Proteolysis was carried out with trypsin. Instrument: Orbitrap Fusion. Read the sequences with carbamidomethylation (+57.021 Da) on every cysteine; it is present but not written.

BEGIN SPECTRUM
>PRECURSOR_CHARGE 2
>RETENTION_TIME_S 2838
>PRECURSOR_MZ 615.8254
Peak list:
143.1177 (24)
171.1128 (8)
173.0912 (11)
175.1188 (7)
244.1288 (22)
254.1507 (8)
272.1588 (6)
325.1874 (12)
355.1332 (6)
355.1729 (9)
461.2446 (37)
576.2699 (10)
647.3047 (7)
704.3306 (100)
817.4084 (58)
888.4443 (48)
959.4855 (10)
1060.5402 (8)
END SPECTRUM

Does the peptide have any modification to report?
No, none.

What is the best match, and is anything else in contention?
1. AVTAALGADGAASR | 0.99

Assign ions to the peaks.
704.3306 is y8; 817.4084 is y9; 888.4443 is y10; 461.2446 is y5; 143.1177 is a2; 244.1288 is int(TAA); 325.1874 is b4-H2O; 173.0912 is int(TA); 576.2699 is y6; 959.4855 is y11; 171.1128 is b2; 254.1507 is b3-H2O; 1060.5402 is y12; 647.3047 is y7; 175.1188 is y1; 272.1588 is b3

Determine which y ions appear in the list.
y1, y5, y6, y7, y8, y9, y10, y11 and y12.

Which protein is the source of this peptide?
tRNA ligase phosphodiesterase domain-containing protein (CHLRE_07g352800v5, A0A2K3DLH3), residues 818 to 831.

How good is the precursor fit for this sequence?
By calculation the m/z is 615.8255, which means an error of -0.1 ppm.

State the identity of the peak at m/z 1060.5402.
The peak at m/z 1060.5402 comes from y12, that is, the last 12 residues (TAALGADGAASR), charge 1+.